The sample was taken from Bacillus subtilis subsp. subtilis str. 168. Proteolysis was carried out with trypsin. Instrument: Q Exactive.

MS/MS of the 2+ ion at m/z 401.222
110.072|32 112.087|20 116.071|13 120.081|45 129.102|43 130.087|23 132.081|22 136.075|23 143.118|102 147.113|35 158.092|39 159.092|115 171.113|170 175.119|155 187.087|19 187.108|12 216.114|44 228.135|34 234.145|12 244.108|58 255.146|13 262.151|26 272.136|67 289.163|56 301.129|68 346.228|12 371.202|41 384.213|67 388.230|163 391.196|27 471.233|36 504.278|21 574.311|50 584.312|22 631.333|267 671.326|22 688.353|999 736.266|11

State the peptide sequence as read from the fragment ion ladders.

The neutral mass is 800.429 Da for the 2+ precursor at m/z 401.222.

Reading the y ions from the C-terminus, with water plus a proton (19.018) as the start:
y1 175.119: +156.101 = R
y2 289.163: +114.044 = N
y3 388.230: +99.067 = V
y4 574.311: +186.081 = W
y5 631.333: +57.022 = G
y6 688.353: +57.020 = G
Step from the last y ion to MH+: 113.08 = L/I

Reading the b ions from the N-terminus, with a proton (1.007) as the start:
b2 171.113: +170.106 = perhaps A + V, or G + L/I (order unknown)
b3 228.135: +57.022 = G

Record: peptide IGGWVNR, matched; mass 800.429 Da, calculated. Caveat: nothing in these steps tells L from I.

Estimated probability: 99%
Peak annotations: imm(R-NH3) 112.087, a(2) 143.118, y(1)-NH3 158.092, imm(W) 159.092, b(2) 171.113, y(1) 175.119, GW-CO internal 216.114, b(3) 228.135, GW internal 244.108, y(2)-NH3 272.136, y(2) 289.163, GGW internal 301.129, y(3)-NH3 371.202, y(3) 388.230, y(4) 574.311, y(5) 631.333, y(6)-NH3 671.326, y(6) 688.353